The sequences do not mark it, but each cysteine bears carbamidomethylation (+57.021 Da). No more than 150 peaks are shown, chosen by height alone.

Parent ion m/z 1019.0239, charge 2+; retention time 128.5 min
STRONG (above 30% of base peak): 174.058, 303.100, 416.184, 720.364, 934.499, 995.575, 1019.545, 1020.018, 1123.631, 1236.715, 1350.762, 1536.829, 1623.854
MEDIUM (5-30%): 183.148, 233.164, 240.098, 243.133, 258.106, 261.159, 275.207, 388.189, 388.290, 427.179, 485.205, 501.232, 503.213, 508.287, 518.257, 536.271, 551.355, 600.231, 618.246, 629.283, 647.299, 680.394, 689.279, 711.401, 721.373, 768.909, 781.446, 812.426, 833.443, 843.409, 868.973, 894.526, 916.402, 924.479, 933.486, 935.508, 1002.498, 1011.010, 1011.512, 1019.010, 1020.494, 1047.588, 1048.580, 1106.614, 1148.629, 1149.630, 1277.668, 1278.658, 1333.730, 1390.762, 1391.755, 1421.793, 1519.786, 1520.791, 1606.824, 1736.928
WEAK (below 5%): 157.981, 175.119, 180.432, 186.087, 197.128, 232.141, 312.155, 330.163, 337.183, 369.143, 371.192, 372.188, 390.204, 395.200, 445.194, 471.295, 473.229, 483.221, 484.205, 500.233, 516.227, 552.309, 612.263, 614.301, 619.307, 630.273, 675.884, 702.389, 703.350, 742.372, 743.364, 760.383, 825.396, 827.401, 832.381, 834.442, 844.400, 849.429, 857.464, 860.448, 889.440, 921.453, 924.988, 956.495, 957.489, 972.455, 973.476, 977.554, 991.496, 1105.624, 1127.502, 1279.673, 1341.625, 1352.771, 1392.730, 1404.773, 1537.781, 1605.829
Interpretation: FLEQELETITIPDLYGR
Confidence: 0.99
Other contenders: none in contention
Modified residues: none | Theoretical neutral mass: 2036.0466 Da | Explained intensity: 24% | Bond coverage: 14 of 16 | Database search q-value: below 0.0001 | Source protein: Phospholipid transfer protein (Pltp, G3H8V4) | Location: 41-57 | Precursor neutral mass: 2036.033 Da
Annotated peaks: 175.119 [y1] | 232.141 [y2] | 395.200 [y3] | 508.287 [y4] | 720.364 [y6] | 833.443 [y7] | 934.499 [y8] | 1047.588 [y9] | 1148.629 [y10] | 1277.668 [y11] | 1390.762 [y12] | 1519.786 [y13] | 261.159 [b2] | 390.204 [b3] | 518.257 [b4] | 647.299 [b5] | 760.383 [b6] | 889.440 [b7] | 703.350 [y6-17] | 372.188 [b3-18] | 501.232 [b4-17] | 629.283 [b5-18] | 630.273 [b5-17] | 742.372 [b6-18] | 743.364 [b6-17] | 972.455 [b8-18] | 233.164 [a2] | 619.307 [a5] | 371.192 [int(LEQ)] | 500.233 [int(LEQE)] | 721.373 [y6 13C] | 834.442 [y7 13C] | 935.508 [y8 13C] | 1149.630 [y10 13C] | 1391.755 [y12 13C] | 1520.791 [y13 13C]

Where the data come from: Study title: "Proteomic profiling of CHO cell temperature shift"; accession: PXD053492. Sample species: Cricetulus griseus. Recorded for this sample: strain: CHO-K1 (monoclonal antibody producing); material: cells; medium: SFM-II; treatment: temperature shift to 31 °C. enzyme=trypsin. Peptides were fragmented with HCD and the spectra were recorded on Orbitrap Eclipse.